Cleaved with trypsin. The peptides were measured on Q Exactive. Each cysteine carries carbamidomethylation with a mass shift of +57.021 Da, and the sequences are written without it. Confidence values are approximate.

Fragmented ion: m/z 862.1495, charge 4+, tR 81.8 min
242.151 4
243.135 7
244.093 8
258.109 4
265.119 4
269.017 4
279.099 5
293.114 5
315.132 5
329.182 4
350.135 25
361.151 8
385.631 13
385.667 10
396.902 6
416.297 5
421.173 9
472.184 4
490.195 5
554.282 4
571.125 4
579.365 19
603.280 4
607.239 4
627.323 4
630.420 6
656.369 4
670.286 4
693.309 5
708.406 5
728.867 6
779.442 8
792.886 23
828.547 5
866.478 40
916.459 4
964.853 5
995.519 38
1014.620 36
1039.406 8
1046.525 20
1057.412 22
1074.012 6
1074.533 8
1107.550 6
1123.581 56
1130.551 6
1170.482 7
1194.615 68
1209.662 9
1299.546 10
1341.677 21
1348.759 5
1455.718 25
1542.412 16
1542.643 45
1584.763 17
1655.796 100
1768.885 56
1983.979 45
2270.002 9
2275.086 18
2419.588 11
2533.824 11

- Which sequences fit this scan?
    AYDAGEYDTAIEYSQLAENFAQESAEYIKR (99%)

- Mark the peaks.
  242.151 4 int QL
243.135 7 int IE
244.093 8 int EN
258.109 4 int QE
265.119 4 int EY-CO
269.017 4 ?
279.099 5 int YD
293.114 5 int EY
315.132 5 int AEN
329.182 4 int SQL
350.135 25 b3
361.151 8 ?
385.631 13 ?
385.667 10 ?
396.902 6 ?
416.297 5 y3
421.173 9 b4
472.184 4 ?
490.195 5 ?
554.282 4 ?
571.125 4 ?
579.365 19 y4
603.280 4 ?
607.239 4 b6
627.323 4 ?
630.420 6 ?
656.369 4 ?
670.286 4 ?
693.309 5 ?
708.406 5 y5
728.867 6 ?
779.442 8 y6
792.886 23 y13++
828.547 5 ?
866.478 40 y7
916.459 4 ?
964.853 5 ?
995.519 38 y8
1014.620 36 ?
1039.406 8 b10-H2O
1046.525 20 ?
1057.412 22 b10
1074.012 6 y18++
1074.533 8 ?
1107.550 6 ?
1123.581 56 y9
1130.551 6 ?
1170.482 7 b11
1194.615 68 y10
1209.662 9 ?
1299.546 10 b12
1341.677 21 y11
1348.759 5 ?
1455.718 25 y12
1542.412 16 ?
1542.643 45 ?
1584.763 17 y13
1655.796 100 y14
1768.885 56 y15
1983.979 45 y17
2270.002 9 ?
2275.086 18 ?
2419.588 11 ?
2533.824 11 ?

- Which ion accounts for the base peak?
  m/z 1655.796 corresponds to y14, i.e. the last 14 residues (AENFAQESAEYIKR), charge 1+.

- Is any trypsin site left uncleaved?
  Count: 1. Location: after K29.

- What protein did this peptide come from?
  Treponemal membrane protein B (tmpB, P29720, Treponema phagedenis), residues 43 to 72; the same sequence is also encoded elsewhere (other genes: 1).

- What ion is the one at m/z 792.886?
  The annotation at m/z 792.886 is y13++, which stands for the last 13 residues (ENFAQESAEYIKR), charge 2+.